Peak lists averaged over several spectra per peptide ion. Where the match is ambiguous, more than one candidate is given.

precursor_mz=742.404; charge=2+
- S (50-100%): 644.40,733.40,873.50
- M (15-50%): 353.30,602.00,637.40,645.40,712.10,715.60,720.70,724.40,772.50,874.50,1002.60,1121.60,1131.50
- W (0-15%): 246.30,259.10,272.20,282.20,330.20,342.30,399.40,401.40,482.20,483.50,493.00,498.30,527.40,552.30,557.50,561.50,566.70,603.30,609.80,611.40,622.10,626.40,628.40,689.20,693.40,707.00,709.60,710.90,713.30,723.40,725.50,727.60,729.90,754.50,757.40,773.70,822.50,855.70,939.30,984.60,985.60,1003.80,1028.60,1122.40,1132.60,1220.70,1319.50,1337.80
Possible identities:
1) Q[Gln->pyro-Glu]VAAEETKPTTVVK: 0.99
PTMs: cyclisation to pyroglutamate on Q1 | Bonds covered: 9 of 13 | Source protein: LETM1 domain-containing protein mdm28, mitochondrial (mdm28, O13920) | Protein positions: 89-102 | Taxon: Schizosaccharomyces pombe
Marked peaks: 246.30 y_2, 644.40 y_6, 772.50 y_7, 873.50 y_8, 1002.60 y_9, 1131.50 y_10, 602.00 y_11^2, 637.40 y_12^2, 282.20 b_3, 353.30 b_4, 482.20 b_5, 611.40 b_6, 1337.80 b_13, 626.40 y_6-H2O, 754.50 y_7-H2O, 984.60 y_9-H2O, 493.00 y_9-H2O^2, 557.50 y_10-H2O^2, 628.40 y_12-H2O^2, 822.50 b_8-H2O, 1121.60 b_11-H2O, 1220.70 b_12-H2O, 733.40 precursor-H2O^2, 645.40 y_6 13C, 874.50 y_8 13C, 1122.40 b_11-H2O 13C, 1132.60 y_10 13C

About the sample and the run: Derived from Schizosaccharomyces pombe. The method of fragmentation was CID. Fragment m/z values are accurate only to about 0.5.